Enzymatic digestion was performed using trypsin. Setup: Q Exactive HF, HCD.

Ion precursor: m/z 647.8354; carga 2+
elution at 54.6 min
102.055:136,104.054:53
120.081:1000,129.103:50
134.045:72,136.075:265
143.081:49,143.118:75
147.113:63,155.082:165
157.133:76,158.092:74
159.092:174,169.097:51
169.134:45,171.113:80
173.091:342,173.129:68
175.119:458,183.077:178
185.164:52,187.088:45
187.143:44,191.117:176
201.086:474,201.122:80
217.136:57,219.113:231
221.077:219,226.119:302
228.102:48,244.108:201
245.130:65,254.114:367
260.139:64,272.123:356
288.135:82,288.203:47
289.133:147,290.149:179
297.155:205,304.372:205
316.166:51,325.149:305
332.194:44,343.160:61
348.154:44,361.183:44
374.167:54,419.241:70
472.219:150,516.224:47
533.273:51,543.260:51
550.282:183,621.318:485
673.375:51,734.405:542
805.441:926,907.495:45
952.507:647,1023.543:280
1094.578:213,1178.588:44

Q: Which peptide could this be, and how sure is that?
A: EAAAFALAMLMR 0.99

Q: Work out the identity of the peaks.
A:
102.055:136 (a1+),104.054:53 (M immonium)
120.081:1000 (F immonium),129.103:50 (n/a)
134.045:72 (n/a),136.075:265 (n/a)
143.081:49 (int AA),143.118:75 (n/a)
147.113:63 (n/a),155.082:165 (n/a)
157.133:76 (n/a),158.092:74 (y1-NH3+)
159.092:174 (n/a),169.097:51 (n/a)
169.134:45 (n/a),171.113:80 (n/a)
173.091:342 (a2+),173.129:68 (n/a)
175.119:458 (y1+),183.077:178 (b2-H2O+)
185.164:52 (n/a),187.088:45 (n/a)
187.143:44 (n/a),191.117:176 (int AF-CO)
201.086:474 (b2+),201.122:80 (n/a)
217.136:57 (int ML-CO),219.113:231 (int AF)
221.077:219 (n/a),226.119:302 (n/a)
228.102:48 (n/a),244.108:201 (n/a)
245.130:65 (int ML),254.114:367 (b3-H2O+)
260.139:64 (n/a),272.123:356 (b3+)
288.135:82 (n/a),288.203:47 (n/a)
289.133:147 (y2-NH3+),290.149:179 (int AAF)
297.155:205 (n/a),304.372:205 (n/a)
316.166:51 (int LAM),325.149:305 (b4-H2O+)
332.194:44 (int FAL),343.160:61 (b4+)
348.154:44 (n/a),361.183:44 (int AAAF)
374.167:54 (n/a),419.241:70 (y3+)
472.219:150 (b5-H2O+),516.224:47 (n/a)
533.273:51 (n/a),543.260:51 (b6-H2O+)
550.282:183 (y4+),621.318:485 (y5+)
673.375:51 (n/a),734.405:542 (y6+)
805.441:926 (y7+),907.495:45 (n/a)
952.507:647 (y8+),1023.543:280 (y9+)
1094.578:213 (y10+),1178.588:44 (n/a)

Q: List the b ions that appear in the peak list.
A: b2, b3 and b4.

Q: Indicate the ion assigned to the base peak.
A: That peak, m/z 120.081, is F immonium: the immonium ion of phenylalanine.

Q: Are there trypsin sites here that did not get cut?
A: None present.

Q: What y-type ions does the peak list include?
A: y1, y3, y4, y5, y6, y7, y8, y9 and y10.